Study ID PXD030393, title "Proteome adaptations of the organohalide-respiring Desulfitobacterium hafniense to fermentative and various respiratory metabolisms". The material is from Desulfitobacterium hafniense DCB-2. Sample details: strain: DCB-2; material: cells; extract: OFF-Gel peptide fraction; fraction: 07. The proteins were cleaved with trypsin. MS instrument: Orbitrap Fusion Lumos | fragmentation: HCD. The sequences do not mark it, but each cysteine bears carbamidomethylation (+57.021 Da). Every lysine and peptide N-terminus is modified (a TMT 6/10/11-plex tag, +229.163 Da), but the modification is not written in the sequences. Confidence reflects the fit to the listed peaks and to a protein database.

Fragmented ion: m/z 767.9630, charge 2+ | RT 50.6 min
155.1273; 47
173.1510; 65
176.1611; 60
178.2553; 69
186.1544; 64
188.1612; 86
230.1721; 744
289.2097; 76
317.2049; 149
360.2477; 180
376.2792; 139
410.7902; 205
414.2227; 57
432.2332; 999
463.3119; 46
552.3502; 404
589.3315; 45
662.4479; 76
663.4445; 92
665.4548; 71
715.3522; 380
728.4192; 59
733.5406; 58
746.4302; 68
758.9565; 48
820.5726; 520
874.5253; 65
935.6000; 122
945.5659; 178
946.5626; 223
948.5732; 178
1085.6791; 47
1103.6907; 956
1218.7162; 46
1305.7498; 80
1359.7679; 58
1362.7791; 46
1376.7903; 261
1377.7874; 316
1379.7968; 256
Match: SDPADSKK (confident)
Calculated mass: 1533.8971 Da; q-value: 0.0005; From protein: Putative cell wall binding repeat 2-containing protein (Dhaf_4483, B8FWI6); Residues: 577-584; Cleavage: one end was not made by the enzyme
Peak labels:
155.1273; 47 [unassigned]
173.1510; 65 [unassigned]
176.1611; 60 [unassigned]
178.2553; 69 [unassigned]
186.1544; 64 [unassigned]
188.1612; 86 [unassigned]
230.1721; 744 [intact tag]
289.2097; 76 [a(1)]
317.2049; 149 [b(1)]
360.2477; 180 [unassigned]
376.2792; 139 [y(1)]
410.7902; 205 [unassigned]
414.2227; 57 [b(2)-H2O]
432.2332; 999 [b(2)]
463.3119; 46 [unassigned]
552.3502; 404 [y(6) 2+]
589.3315; 45 [unassigned]
662.4479; 76 [unassigned]
663.4445; 92 [unassigned]
665.4548; 71 [unassigned]
715.3522; 380 [b(5)]
728.4192; 59 [internal PADSK]
733.5406; 58 [y(2)]
746.4302; 68 [unassigned]
758.9565; 48 [precursor-H2O 2+]
820.5726; 520 [y(3)]
874.5253; 65 [unassigned]
935.6000; 122 [y(4)]
945.5659; 178 [unassigned]
946.5626; 223 [unassigned]
948.5732; 178 [unassigned]
1085.6791; 47 [y(6)-H2O]
1103.6907; 956 [y(6)]
1218.7162; 46 [y(7)]
1305.7498; 80 [unassigned]
1359.7679; 58 [unassigned]
1362.7791; 46 [unassigned]
1376.7903; 261 [unassigned]
1377.7874; 316 [unassigned]
1379.7968; 256 [unassigned]